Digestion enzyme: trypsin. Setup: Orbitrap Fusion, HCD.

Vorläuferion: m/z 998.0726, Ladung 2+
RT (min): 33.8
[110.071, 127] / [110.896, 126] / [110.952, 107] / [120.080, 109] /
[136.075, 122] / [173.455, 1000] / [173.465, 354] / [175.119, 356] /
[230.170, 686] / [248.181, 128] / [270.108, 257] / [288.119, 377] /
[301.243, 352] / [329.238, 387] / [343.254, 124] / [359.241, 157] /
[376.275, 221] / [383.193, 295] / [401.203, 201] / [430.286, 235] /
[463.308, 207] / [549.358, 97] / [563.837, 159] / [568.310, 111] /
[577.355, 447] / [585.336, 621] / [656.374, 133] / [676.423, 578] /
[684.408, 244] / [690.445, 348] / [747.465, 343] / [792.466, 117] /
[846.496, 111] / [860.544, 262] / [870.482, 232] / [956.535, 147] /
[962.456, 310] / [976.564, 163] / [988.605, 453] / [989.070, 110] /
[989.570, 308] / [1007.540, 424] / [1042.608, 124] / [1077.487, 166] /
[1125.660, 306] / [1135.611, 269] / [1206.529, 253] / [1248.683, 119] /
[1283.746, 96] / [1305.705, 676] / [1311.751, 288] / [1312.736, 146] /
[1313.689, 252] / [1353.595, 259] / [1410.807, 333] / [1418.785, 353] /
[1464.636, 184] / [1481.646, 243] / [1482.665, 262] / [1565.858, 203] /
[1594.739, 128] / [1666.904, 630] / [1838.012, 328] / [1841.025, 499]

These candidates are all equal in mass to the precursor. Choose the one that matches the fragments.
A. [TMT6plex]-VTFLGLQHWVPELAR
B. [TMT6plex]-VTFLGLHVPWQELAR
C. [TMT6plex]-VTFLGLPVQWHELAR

Answer: A
For the b and y ions, the match counts are 24 for A, 15 for B and 15 for C.

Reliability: 0.99
What each peak is: {"110.071": "imm. H", "120.080": "imm. F", "175.119": "y1", "230.170": "whole tag", "301.243": "a1", "329.238": "b1", "359.241": "y3", "430.286": "b2", "549.358": "a3", "568.310": "y9++", "577.355": "b3", "585.336": "y5", "656.374": "b9++", "684.408": "y6", "690.445": "b4", "747.465": "b5", "860.544": "b6", "870.482": "y7", "988.605": "b7", "989.070": "p-H2O++", "1007.540": "y8", "1125.660": "b8", "1135.611": "y9", "1248.683": "y10", "1283.746": "a9", "1305.705": "y11", "1311.751": "b9", "1410.807": "b10", "1418.785": "y12", "1565.858": "y13", "1666.904": "y14"}